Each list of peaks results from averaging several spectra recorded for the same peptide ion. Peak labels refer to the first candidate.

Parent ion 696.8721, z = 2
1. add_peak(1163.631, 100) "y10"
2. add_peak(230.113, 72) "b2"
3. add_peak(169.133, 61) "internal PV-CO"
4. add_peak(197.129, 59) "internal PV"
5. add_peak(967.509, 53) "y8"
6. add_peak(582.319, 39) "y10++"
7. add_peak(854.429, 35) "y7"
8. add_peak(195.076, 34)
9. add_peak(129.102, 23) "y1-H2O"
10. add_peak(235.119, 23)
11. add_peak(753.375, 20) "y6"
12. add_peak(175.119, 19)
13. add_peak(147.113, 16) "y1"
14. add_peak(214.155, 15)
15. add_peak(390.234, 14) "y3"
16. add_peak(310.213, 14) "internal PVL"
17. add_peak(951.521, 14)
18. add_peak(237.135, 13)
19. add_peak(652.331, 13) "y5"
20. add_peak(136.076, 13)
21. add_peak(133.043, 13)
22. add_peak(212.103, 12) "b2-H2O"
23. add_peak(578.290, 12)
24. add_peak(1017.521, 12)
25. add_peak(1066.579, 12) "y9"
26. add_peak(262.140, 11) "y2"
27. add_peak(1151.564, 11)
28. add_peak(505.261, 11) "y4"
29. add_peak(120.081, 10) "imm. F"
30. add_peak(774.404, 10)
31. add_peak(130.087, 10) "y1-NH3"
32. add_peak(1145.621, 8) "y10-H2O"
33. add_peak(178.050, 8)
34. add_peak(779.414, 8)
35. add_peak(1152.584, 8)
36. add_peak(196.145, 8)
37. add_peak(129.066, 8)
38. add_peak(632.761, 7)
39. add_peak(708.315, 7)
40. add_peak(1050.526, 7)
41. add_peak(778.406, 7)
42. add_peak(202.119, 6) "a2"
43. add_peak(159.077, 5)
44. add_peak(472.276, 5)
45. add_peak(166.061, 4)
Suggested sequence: TQPVLTTFDKDK
Probability: 0.99
Chemical formula: C62H101N15O21 | Calculated mass: 1391.7296 Da | Intensity explained: 69% | Organism: Escherichia coli

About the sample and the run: Organism: Escherichia coli. Fragmentation = HCD.